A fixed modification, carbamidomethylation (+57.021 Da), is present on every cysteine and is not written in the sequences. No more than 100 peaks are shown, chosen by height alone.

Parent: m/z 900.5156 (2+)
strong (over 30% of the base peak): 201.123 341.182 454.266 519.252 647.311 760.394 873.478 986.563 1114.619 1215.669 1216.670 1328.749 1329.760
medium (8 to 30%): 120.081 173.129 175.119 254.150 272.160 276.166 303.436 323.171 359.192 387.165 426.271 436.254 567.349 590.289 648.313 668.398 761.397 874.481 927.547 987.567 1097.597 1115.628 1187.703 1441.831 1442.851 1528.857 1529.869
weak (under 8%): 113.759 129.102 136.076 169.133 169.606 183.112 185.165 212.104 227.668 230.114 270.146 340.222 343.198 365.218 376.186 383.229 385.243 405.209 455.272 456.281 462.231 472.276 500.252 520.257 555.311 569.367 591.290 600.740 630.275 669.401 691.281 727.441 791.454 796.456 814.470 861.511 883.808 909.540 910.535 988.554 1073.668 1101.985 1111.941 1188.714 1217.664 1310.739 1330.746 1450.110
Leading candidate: SIASLLTQILLGAGGETR (prob. 99%)
Modified residues: none
Monoisotopic mass: 1799.0153 Da
Bonds covered: 16 of 17
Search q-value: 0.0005
Precursor neutral mass: 1799.017 Da
Residues the ladder does not order: S1-I2
Peak assignments: 175.119 -> y1, 276.166 -> y2, 405.209 -> y3, 462.231 -> y4, 519.252 -> y5, 590.289 -> y6, 647.311 -> y7, 760.394 -> y8, 873.478 -> y9, 986.563 -> y10, 1114.619 -> y11, 1215.669 -> y12, 1328.749 -> y13, 1441.831 -> y14, 1528.857 -> y15, 201.123 -> b2, 272.160 -> b3, 359.192 -> b4, 472.276 -> b5, 814.470 -> b8, 927.547 -> b9, 1097.597 -> y11-NH3, 1310.739 -> y13-H2O, 791.454 -> y16-H2O 2+, 183.112 -> b2-H2O, 254.150 -> b3-H2O, 341.182 -> b4-H2O, 454.266 -> b5-H2O, 567.349 -> b6-H2O, 668.398 -> b7-H2O, 796.456 -> b8-H2O, 909.540 -> b9-H2O, 173.129 -> a2, 212.104 -> internal TQ-H2O, 230.114 -> internal TQ, 343.198 -> internal LTQ, 385.243 -> internal IASL, 456.281 -> internal LLTQ, 455.272 -> b5-H2O 13C, 520.257 -> y5 13C, 591.290 -> y6 13C, 648.313 -> y7 13C, 669.401 -> b7-H2O 13C, 761.397 -> y8 13C, 874.481 -> y9 13C, 987.567 -> y10 13C, 1115.628 -> y11 13C, 1216.670 -> y12 13C, 1217.664 -> y12 13C2, 1329.760 -> y13 13C, 1529.869 -> y15 13C

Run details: Proteolytic enzyme: trypsin. The experiment used Q Exactive HF-X as its mass spectrometer.